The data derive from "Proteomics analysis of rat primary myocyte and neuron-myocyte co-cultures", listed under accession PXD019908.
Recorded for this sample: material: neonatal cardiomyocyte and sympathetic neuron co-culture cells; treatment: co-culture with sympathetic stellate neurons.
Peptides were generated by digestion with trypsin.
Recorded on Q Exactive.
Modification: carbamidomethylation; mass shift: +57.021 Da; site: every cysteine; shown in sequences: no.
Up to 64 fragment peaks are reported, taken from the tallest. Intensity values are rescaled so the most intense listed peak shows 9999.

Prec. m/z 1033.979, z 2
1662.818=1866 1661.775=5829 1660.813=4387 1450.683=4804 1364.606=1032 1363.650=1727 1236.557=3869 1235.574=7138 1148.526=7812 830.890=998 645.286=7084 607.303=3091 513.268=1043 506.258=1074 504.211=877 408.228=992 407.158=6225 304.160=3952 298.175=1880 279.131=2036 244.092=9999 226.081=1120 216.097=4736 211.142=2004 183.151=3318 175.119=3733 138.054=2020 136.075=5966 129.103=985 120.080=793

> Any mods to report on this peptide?
No reportable modification.

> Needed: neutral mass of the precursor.
Neutral mass = 2 × (m/z − 1.00728) = 2065.943 Da.

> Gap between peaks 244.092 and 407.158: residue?
For a gap of 163.066, the match is tyrosine (Y), with residue mass 163.063.

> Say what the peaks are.
136.08: immonium Y; 175.12: y1; 183.15: internal PL-28; 211.14: internal PL; 216.10: a2; 226.08: b2-18; 244.09: b2; 298.18: internal PLS; 304.16: y2; 407.16: b3; 504.21: b4; 506.26: y4; 513.27: internal PLSQS; 607.30: y5; 830.89: y15(2+); 1148.53: y10; 1235.57: y11; 1363.65: y12; 1450.68: y13; 1660.81: y15

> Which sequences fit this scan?
NEYPLSQSPNCGITTTER
Estimated probability: 0.99

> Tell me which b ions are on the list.
b2, b3 and b4.

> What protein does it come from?
Titin (Ttn, A0A8I5ZUN3), residues 6474 to 6491; the same sequence is also encoded elsewhere (other genes: 1).